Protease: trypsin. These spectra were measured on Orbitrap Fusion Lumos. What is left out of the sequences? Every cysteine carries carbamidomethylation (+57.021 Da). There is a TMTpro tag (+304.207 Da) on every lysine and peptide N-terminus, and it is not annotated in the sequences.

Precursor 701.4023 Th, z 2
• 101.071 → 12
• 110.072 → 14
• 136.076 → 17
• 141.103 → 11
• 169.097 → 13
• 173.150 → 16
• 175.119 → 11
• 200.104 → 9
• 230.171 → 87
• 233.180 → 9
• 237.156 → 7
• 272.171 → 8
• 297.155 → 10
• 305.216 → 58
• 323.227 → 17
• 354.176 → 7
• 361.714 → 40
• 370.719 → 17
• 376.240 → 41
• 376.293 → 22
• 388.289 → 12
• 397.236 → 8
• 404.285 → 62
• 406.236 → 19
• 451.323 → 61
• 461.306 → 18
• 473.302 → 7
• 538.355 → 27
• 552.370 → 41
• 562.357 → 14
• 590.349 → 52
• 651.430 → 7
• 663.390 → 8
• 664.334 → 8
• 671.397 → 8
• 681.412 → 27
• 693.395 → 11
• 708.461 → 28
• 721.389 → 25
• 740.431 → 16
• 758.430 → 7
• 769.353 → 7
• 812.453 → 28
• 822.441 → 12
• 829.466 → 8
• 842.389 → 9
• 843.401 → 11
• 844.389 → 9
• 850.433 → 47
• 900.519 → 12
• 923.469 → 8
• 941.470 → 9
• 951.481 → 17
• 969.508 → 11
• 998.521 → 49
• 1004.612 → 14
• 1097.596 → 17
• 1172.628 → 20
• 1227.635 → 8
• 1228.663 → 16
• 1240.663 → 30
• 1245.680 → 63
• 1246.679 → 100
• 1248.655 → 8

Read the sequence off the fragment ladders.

The neutral mass calculated from the precursor m/z 701.4023 and charge 2+ is 1400.790 Da.

y series, reading in from the C-terminus, initial value water plus a proton (19.018):
y1 451.323: +432.305 = K(+304.21)
y2 552.370: +101.047 = T
y3 681.412: +129.042 = E
y4 812.453: +131.041 = M
y(n) 998.521: +186.068 = perhaps W, or A + D, or E + G (order unknown)
The gap from the last y ion to the whole peptide (MH+) is 403.28, which corresponds to V with the terminal +304.21

Starting from a proton (1.007), the b series reads from the N-terminus:
b1 404.285: +403.278 = V with the terminal +304.21
b2 461.306: +57.021 = G
b3 590.349: +129.043 = E
b4 721.389: +131.040 = M
b5 850.433: +129.044 = E
b6 951.481: +101.048 = T
Gap from the last b ion to MH+ - H2O: 432.31 = K(+304.21)

The matching peptide is VGEMETK; 1400.783 Da is its calculated mass.

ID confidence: 99%
Assignments: 451.323: y1, 552.370: y2, 681.412: y3, 812.453: y4, 998.521: y6, 404.285: b1, 461.306: b2, 590.349: b3, 721.389: b4, 850.433: b5, 951.481: b6, 376.293: a1, 562.357: a3, 693.395: a4, 822.441: a5, 305.216: tag ion